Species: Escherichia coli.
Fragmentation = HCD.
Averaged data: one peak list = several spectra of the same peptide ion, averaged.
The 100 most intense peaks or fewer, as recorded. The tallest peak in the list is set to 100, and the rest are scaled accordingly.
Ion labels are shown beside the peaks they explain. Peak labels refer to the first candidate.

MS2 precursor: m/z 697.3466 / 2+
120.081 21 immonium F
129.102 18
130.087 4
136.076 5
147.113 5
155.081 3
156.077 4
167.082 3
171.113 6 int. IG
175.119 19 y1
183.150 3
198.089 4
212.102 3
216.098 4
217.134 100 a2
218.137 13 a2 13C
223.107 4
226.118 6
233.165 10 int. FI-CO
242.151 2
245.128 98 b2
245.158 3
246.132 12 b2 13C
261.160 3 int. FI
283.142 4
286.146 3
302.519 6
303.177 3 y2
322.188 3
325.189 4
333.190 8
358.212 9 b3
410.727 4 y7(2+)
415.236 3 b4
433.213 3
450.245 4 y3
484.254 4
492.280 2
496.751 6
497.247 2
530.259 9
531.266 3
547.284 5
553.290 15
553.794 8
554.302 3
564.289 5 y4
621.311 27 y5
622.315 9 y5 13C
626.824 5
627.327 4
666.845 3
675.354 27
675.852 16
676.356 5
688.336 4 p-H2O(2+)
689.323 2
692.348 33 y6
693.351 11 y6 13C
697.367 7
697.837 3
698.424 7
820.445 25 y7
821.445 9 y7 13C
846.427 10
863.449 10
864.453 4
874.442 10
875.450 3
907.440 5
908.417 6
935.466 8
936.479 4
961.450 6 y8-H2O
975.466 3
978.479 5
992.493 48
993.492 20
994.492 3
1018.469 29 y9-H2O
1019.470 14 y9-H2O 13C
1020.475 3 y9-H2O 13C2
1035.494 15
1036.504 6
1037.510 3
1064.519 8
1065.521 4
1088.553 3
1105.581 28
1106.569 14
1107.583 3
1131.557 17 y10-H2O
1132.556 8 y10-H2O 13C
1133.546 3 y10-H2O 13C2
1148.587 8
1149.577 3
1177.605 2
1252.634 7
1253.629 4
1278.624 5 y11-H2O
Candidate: PFIGD[Carboxy]KAGNFQR [0.99]
PTMs: carboxylation on D5 | Formula: C62H92N18O19 | Intensity explained: 51% | Backbone bonds with an ion: 10 of 11 | Source protein: Phosphopentomutase (deoB, P0A6K6) | Protein positions: 215-226 | Stretches of unproven order: P1-F2